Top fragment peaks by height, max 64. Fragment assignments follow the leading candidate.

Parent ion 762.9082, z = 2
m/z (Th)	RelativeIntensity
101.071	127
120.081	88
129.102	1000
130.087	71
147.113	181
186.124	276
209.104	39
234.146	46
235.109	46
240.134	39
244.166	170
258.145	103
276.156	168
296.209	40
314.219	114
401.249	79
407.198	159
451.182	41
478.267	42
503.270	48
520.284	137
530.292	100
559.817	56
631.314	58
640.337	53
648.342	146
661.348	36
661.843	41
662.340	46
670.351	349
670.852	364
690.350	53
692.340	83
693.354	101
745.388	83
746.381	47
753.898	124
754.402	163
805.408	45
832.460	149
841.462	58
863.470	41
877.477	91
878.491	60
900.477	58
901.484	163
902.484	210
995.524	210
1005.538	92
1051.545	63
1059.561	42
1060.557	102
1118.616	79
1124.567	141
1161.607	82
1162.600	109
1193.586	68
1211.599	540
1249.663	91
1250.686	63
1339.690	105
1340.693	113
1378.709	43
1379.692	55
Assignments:
m/z 147.113: y1
m/z 276.156: y2
m/z 407.198: y3
m/z 520.284: y4
m/z 648.342: y5
m/z 832.460: y7
m/z 995.524: y8
m/z 1124.567: y9
m/z 1211.599: y10
m/z 1339.690: y11
m/z 670.351: y11 2+
m/z 186.124: b2
m/z 314.219: b3
m/z 401.249: b4
m/z 530.292: b5
m/z 693.354: b6
m/z 877.477: b8
m/z 1005.538: b9
m/z 503.270: b9 2+
m/z 1118.616: b10
m/z 559.817: b10 2+
m/z 1249.663: b11
m/z 1378.709: b12
m/z 129.102: y1-H2O
m/z 130.087: y1-NH3
m/z 258.145: y2-H2O
m/z 631.314: y5-NH3
m/z 1193.586: y10-H2O
m/z 661.348: y11-H2O 2+
m/z 661.843: y11-NH3 2+
m/z 296.209: b3-H2O
m/z 746.381: b7-H2O
m/z 753.898: parent-H2O 2+
m/z 754.402: parent-NH3 2+
m/z 235.109: int YA
m/z 451.182: int SEYA
m/z 101.071: imm. Q
m/z 662.340: y11-NH3 2+ iso1
m/z 670.852: y11 2+ iso1
m/z 1340.693: y11 iso1
Candidates:
1) GKKSEYAIQLMEK (99%)
Theoretical neutral mass: 1523.8018 Da; Precursor mass error: +0.1 ppm; Matched intensity: 76%; Organism: Cellulophaga lytica; Neutral mass: 1523.802 Da; Order taken from the database: G1-K2, A7-I8

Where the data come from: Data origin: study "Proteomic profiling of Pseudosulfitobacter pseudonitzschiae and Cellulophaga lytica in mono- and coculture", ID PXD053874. Species listed for the study: Cellulophaga lytica and Pseudosulfitobacter pseudonitzschiae. Experimental condition: material: cells from agar colonies; medium: RMAR agar (1.2% agar). Proteins were subjected to digestion with trypsin. MS/MS on Orbitrap Exploris 480, fragmentation by HCD.